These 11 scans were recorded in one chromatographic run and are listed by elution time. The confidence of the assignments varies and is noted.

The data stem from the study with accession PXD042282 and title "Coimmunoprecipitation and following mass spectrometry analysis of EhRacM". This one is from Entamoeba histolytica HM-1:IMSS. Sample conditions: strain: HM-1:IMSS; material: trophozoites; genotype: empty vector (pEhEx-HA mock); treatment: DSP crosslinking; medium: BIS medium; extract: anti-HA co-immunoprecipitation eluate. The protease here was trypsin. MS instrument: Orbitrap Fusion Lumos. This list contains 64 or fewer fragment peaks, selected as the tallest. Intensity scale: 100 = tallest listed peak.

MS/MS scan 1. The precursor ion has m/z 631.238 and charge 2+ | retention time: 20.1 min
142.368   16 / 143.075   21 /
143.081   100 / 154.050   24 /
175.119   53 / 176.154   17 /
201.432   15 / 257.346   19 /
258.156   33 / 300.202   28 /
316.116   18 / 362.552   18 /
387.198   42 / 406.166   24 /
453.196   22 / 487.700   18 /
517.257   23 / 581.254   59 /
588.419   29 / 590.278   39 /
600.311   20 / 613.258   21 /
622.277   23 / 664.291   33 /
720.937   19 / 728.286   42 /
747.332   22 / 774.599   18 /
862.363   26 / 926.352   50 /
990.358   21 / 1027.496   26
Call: none found
Measured neutral mass: 1260.461 Da

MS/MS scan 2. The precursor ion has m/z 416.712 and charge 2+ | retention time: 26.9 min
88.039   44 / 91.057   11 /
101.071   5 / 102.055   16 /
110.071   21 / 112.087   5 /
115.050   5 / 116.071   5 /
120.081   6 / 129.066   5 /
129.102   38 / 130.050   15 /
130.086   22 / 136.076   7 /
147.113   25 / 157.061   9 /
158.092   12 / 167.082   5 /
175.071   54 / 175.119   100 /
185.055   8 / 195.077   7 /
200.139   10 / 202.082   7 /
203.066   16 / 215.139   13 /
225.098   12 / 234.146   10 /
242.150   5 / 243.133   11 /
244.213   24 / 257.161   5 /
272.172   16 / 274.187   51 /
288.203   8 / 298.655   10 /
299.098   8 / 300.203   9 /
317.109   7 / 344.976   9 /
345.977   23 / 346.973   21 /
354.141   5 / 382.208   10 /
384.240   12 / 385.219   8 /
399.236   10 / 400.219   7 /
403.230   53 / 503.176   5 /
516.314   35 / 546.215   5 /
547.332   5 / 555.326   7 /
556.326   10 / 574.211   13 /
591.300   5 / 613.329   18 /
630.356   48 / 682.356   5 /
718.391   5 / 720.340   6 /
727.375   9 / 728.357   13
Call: DSNIEVR - 90%
Protein: Rap-GAP domain-containing protein (EHI_138990, B1N3Q0); Protein positions: 120-126; Species: Entamoeba histolytica; Measured neutral mass: 831.409 Da
What each peak is:
m/z 88.039: a1
m/z 102.055: E immonium
m/z 112.087: R-NH3 immonium
m/z 158.092: y1-NH3
m/z 175.071: a2
m/z 175.119: y1
m/z 185.055: b2-H2O
m/z 202.082: int SN
m/z 203.066: b2
m/z 215.139: int IE-CO
m/z 243.133: int IE
m/z 257.161: y2-NH3
m/z 274.187: y2
m/z 299.098: b3-H2O
m/z 317.109: b3
m/z 385.219: y3-H2O
m/z 403.230: y3
m/z 516.314: y4
m/z 613.329: y5-NH3
m/z 630.356: y5

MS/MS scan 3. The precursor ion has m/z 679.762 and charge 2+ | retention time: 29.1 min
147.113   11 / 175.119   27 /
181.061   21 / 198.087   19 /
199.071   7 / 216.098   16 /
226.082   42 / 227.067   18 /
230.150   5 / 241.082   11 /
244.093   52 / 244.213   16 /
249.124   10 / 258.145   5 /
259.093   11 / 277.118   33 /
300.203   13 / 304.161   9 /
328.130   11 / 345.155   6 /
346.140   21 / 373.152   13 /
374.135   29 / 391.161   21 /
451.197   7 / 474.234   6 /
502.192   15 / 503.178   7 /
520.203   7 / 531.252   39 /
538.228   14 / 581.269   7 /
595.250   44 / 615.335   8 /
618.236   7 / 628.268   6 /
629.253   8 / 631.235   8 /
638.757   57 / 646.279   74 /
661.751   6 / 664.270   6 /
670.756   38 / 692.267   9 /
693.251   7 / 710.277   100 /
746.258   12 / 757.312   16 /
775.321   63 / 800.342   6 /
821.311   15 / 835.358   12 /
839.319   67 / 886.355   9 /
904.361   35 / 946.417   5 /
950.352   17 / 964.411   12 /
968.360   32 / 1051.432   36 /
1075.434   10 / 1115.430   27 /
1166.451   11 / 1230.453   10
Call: unknown
Measured neutral mass: 1357.509 Da

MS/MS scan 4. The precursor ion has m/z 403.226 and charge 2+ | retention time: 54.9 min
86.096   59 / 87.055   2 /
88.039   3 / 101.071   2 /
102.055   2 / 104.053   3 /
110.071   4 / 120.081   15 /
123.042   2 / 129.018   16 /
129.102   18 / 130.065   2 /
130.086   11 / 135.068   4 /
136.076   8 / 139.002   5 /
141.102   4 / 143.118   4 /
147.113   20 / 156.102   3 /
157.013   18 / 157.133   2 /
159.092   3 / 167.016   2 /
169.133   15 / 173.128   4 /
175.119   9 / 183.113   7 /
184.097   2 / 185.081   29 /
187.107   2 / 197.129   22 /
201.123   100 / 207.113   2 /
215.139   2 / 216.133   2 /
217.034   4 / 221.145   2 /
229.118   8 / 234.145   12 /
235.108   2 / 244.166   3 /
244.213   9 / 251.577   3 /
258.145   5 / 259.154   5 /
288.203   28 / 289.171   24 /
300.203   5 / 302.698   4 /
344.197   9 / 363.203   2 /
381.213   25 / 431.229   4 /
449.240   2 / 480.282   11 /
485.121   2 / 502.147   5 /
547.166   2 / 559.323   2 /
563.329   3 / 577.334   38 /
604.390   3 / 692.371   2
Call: DLPVFSK - 90%
Protein: Uncharacterized protein (EHI_155250, C4LW78); Protein positions: 328-334; Species: Entamoeba histolytica; Measured neutral mass: 804.437 Da
What each peak is:
m/z 86.096: L/I immonium
m/z 88.039: a1
m/z 120.081: F immonium
m/z 129.102: y1-H2O
m/z 130.086: y1-NH3
m/z 147.113: y1
m/z 169.133: int PV-CO
m/z 197.129: int PV
m/z 201.123: a2
m/z 207.113: int FS-CO
m/z 216.133: y2-H2O
m/z 229.118: b2
m/z 234.145: y2
m/z 235.108: int FS
m/z 289.171: y5²⁺
m/z 344.197: int PVF
m/z 363.203: y3-H2O
m/z 381.213: y3
m/z 431.229: int PVFS
m/z 480.282: y4
m/z 559.323: y5-H2O
m/z 577.334: y5

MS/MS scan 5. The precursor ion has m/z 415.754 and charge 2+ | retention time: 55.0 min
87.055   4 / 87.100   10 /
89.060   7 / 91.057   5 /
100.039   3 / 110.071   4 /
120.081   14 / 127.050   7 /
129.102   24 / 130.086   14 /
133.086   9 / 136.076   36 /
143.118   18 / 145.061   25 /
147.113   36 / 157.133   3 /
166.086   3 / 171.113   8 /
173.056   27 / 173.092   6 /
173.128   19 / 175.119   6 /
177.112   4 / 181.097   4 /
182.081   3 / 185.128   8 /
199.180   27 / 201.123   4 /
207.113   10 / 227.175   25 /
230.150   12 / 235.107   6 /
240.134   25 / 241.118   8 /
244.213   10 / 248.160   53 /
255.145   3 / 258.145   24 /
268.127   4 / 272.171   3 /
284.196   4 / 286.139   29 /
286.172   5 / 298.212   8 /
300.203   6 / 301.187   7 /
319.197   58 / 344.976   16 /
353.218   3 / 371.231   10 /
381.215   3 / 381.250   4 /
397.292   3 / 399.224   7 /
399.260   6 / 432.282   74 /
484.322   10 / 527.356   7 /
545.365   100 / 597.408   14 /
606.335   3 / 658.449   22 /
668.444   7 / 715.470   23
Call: unassigned
Measured neutral mass: 829.493 Da

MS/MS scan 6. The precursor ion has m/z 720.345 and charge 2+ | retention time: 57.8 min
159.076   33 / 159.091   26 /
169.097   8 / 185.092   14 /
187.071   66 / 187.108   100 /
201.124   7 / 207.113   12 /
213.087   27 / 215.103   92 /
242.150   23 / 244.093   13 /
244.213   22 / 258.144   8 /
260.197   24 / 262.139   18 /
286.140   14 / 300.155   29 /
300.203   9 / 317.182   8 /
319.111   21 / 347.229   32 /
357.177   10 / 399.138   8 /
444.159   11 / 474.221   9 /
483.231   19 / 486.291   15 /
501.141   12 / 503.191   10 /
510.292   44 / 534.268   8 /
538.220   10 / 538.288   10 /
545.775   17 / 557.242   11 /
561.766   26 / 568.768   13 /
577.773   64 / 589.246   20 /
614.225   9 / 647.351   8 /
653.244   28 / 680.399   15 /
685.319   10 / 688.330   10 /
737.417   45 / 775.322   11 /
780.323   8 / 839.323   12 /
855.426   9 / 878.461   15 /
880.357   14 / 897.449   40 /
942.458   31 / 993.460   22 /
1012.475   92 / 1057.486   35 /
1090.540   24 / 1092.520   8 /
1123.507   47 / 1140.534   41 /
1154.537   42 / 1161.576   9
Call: DALQDC[+57.0215]GGIYSIK - 99%
Protein: Polyadenylate-binding protein, putative (EHI_198750, C4LWS1); Protein positions: 320-332; Species: Entamoeba histolytica; Measured neutral mass: 1438.675 Da
What each peak is:
m/z 159.076: a2
m/z 187.071: b2
m/z 260.197: y2
m/z 300.155: b3
m/z 347.229: y3
m/z 357.177: int LQD
m/z 510.292: y4
m/z 561.766: y10-H2O²⁺
m/z 680.399: y6
m/z 737.417: y7
m/z 897.449: y8
m/z 1012.475: y9
m/z 1123.507: y10-NH3
m/z 1140.534: y10
Probably co-isolated: DVAPDSGLM[+15.9949]YIDK/2 at m/z 720.34, with b2 215.103, y2 262.139, b3 286.140, y4 538.288, y5 685.319, y7 855.426, y8 942.458, y9 1057.486, y10 1154.537

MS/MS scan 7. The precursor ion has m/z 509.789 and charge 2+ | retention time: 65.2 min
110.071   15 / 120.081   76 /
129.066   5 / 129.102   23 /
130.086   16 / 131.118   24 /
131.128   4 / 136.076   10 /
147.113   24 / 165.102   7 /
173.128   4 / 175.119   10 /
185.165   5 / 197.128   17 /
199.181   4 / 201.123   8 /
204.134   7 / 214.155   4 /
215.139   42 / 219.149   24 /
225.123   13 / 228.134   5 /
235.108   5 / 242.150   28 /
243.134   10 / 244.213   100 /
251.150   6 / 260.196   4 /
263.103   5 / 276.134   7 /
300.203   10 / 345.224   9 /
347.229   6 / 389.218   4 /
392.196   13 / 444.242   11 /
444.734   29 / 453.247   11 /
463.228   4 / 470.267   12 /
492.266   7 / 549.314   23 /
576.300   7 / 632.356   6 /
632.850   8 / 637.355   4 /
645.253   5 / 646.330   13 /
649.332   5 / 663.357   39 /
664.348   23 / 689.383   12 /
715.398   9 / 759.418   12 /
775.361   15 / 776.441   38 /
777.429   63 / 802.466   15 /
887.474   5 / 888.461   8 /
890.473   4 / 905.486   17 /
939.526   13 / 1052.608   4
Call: LQKMNKEK - 90%
Measured neutral mass: 1017.563 Da
What each peak is:
m/z 129.102: y1-H2O
m/z 130.086: y1-NH3
m/z 147.113: y1
m/z 214.155: a2
m/z 225.123: b2-NH3
m/z 242.150: b2
m/z 389.218: y6²⁺
m/z 444.242: y7-H2O²⁺
m/z 444.734: y7-NH3²⁺
m/z 453.247: y7²⁺
m/z 649.332: y5
m/z 759.418: y6-H2O
m/z 777.429: y6
m/z 887.474: y7-H2O
m/z 888.461: y7-NH3
m/z 905.486: y7

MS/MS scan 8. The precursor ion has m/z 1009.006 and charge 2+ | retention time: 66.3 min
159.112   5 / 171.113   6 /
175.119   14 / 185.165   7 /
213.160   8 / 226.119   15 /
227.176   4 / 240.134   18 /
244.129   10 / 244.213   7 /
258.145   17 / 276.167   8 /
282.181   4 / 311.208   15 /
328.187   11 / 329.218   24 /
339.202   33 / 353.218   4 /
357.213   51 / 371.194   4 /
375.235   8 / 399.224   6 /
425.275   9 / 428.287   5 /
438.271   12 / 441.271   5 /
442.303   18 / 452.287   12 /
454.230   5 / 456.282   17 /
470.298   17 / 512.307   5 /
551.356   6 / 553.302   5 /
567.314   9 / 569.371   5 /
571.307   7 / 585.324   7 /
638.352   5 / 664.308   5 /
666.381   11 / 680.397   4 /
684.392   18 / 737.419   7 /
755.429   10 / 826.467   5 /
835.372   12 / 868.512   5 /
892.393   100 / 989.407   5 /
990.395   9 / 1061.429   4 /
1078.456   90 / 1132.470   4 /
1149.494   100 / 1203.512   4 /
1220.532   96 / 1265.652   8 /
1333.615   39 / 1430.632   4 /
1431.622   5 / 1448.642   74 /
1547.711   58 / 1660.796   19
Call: IGSVIVDLAAANGGNC[+57.0215]EVTR selected as M+1 - 90%
Measured neutral mass: 2015.997 Da (M+1 peak)
What each peak is:
m/z 171.113: b2
m/z 175.119: y1
m/z 226.119: int GSV-H2O
m/z 240.134: b3-H2O
m/z 244.129: int GSV
m/z 258.145: b3
m/z 276.167: y2
m/z 328.187: int IVD
m/z 329.218: a4
m/z 339.202: b4-H2O
m/z 357.213: b4
m/z 371.194: int DLAA
m/z 375.235: y3
m/z 399.224: int VDLA
m/z 441.271: int IVDL
m/z 442.303: a5
m/z 452.287: b5-H2O
m/z 470.298: b5
m/z 551.356: b6-H2O
m/z 569.371: b6
m/z 664.308: y5
m/z 666.381: b7-H2O
m/z 684.392: b7
m/z 835.372: y7
m/z 868.512: b9
m/z 892.393: y8
m/z 989.407: y9-NH3
m/z 1430.632: y14-NH3

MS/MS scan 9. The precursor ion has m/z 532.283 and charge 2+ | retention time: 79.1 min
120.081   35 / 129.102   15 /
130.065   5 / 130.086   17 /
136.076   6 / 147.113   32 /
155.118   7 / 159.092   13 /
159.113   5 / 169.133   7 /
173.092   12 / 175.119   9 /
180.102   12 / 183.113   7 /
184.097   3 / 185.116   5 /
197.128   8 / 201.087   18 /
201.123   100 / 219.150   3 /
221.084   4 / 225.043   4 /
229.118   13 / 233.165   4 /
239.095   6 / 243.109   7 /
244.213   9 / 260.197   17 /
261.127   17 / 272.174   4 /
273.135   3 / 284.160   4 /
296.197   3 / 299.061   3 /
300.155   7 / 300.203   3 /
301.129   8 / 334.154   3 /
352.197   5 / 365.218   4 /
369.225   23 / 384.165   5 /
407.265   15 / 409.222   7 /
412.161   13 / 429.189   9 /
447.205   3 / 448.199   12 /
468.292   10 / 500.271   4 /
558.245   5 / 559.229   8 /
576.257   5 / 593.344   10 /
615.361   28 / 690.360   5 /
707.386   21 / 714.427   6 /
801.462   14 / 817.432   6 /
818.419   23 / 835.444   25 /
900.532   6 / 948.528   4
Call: DIQKM[+15.9949]ERK - 80%
Measured neutral mass: 1062.551 Da
What each peak is:
m/z 129.102: y1-H2O
m/z 130.086: y1-NH3
m/z 147.113: y1
m/z 201.123: a2
m/z 229.118: b2
m/z 409.222: y6-H2O²⁺
m/z 690.360: y5-NH3
m/z 707.386: y5
m/z 817.432: y6-H2O
m/z 818.419: y6-NH3
m/z 835.444: y6
m/z 948.528: y7

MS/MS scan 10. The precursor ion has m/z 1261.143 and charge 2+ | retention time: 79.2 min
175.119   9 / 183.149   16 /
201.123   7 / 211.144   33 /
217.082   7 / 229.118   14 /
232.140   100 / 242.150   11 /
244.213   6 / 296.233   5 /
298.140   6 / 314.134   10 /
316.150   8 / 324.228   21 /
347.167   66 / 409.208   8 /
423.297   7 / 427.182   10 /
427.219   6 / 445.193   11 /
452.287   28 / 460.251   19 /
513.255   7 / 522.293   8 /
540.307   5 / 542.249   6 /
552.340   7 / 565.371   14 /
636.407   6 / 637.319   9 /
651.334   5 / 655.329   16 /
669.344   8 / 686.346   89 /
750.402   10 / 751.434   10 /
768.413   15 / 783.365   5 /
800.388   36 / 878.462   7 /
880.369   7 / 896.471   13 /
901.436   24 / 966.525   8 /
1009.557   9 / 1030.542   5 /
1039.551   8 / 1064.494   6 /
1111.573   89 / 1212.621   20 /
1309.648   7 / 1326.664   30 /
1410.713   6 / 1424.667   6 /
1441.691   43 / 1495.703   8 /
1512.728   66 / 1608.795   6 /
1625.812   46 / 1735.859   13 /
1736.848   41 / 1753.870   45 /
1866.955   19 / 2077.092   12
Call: VESEPLIQLADNTPLTNPEINGR selected as M+1 - 90%
Measured neutral mass: 2520.271 Da (M+1 peak)
What each peak is:
m/z 175.119: y1
m/z 201.123: a2
m/z 229.118: b2
m/z 232.140: y2
m/z 298.140: b3-H2O
m/z 314.134: int SEP
m/z 316.150: b3
m/z 324.228: int PLI
m/z 427.182: b4-H2O
m/z 427.219: int SEPL
m/z 445.193: b4
m/z 452.287: int PLIQ
m/z 542.249: b5
m/z 565.371: int PLIQL
m/z 636.407: int PLIQLA
m/z 637.319: b6-H2O
m/z 655.329: b6
m/z 750.402: b7-H2O
m/z 768.413: b7
m/z 878.462: b8-H2O
m/z 896.471: b8
m/z 1009.557: b9
m/z 1410.713: b13
m/z 1735.859: y16-NH3
m/z 1736.848: y16-NH3 iso1

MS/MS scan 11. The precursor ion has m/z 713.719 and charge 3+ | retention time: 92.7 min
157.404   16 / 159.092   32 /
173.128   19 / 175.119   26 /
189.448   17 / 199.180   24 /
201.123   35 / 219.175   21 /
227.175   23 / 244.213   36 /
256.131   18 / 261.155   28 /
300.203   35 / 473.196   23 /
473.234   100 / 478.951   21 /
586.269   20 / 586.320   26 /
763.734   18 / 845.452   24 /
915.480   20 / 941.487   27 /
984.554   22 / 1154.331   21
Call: ILDDELIEIAVSEIIPDNK - 90%
Protein: Non-canonical E2 ubiquitin-conjugating enzyme C-terminal domain-containing protein (EHI_148780, C4LT46); Protein positions: 292-310; Species: Entamoeba histolytica; Measured neutral mass: 2138.135 Da
What each peak is:
m/z 199.180: a2
m/z 227.175: b2
m/z 261.155: y2
m/z 473.234: y4
m/z 586.269: b5
m/z 586.320: y5
m/z 915.480: y8
m/z 941.487: b8